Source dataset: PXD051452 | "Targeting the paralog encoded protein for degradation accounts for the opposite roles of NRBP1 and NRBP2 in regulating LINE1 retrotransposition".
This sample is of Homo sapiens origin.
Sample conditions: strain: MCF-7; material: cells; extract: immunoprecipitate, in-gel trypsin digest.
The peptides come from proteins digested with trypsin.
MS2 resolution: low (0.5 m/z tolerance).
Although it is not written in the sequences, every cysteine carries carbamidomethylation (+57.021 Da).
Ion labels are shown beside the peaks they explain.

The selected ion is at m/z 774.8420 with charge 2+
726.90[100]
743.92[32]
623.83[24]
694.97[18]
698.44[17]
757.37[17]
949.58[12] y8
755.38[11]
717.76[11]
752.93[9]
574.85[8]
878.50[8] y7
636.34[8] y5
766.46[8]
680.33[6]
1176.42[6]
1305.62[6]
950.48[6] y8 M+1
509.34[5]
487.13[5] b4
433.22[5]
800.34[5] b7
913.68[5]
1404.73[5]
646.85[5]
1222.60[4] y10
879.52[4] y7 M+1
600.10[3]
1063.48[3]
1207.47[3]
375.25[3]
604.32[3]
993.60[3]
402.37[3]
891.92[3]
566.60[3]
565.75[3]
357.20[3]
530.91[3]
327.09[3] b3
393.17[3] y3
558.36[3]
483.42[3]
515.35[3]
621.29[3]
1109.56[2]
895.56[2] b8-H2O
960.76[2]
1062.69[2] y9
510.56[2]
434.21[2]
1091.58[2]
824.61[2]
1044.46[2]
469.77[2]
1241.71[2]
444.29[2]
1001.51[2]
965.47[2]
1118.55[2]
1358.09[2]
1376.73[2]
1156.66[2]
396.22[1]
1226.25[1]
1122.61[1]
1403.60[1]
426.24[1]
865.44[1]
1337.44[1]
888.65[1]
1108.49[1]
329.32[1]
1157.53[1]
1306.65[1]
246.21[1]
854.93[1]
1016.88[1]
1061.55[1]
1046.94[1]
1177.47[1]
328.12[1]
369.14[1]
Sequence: (+26)-NADCLAELNEAM(ox)R
Confidence: uncertain, 40%
Other possibilities: anything else, uncertain, 60%
Observed mass: 1547.669 Da